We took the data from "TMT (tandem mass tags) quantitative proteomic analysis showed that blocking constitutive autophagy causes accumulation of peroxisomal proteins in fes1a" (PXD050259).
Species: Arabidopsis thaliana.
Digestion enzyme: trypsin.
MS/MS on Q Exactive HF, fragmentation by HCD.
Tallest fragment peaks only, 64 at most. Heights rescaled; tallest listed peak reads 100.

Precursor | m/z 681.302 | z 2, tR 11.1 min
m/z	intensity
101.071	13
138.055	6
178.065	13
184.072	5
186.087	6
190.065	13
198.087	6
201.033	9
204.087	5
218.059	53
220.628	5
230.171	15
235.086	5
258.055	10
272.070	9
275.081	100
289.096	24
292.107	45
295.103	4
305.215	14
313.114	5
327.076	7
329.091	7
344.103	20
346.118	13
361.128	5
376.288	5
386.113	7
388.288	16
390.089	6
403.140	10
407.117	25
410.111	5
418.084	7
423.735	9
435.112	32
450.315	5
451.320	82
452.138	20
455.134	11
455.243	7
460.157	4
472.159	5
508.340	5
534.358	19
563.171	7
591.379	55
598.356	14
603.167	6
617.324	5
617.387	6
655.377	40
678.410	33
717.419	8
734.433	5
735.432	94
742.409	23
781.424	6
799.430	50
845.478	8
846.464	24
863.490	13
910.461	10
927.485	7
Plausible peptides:
1) C[Carbamidomethyl]GGC[Carbamidomethyl]QGSGM[Oxidation]K[TMTpro]: 0.99
Elemental formula: C45[13C]7H89N15[15N]2O19S3; Cleavages seen: 8 of 9; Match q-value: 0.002; Observed mass: 1360.589 Da
Identified fragments: {"imm. Q": 101.071, "int(QG)": 186.087, "a2": 190.065, "b2": 218.059, "b3": 275.081, "int(C[Carbamidomethyl]Q)": 289.096, "whole tag": 305.215, "int(GC[Carbamidomethyl]Q)": 346.118, "int(GGC[Carbamidomethyl]Q)": 403.140, "a4": 407.117, "b4": 435.112, "y1": 451.320, "y6-H2O²⁺": 455.243, "y2-CH4SO": 534.358, "b5": 563.171, "y3-CH4SO": 591.379, "y2": 598.356, "b6-NH3": 603.167, "y3": 655.377, "y4-CH4SO": 678.410, "y5-CH4SO": 735.432, "y4": 742.409, "y5-H2O": 781.424, "y5": 799.430, "y6-CH4SO": 863.490, "y6-NH3": 910.461, "y6": 927.485}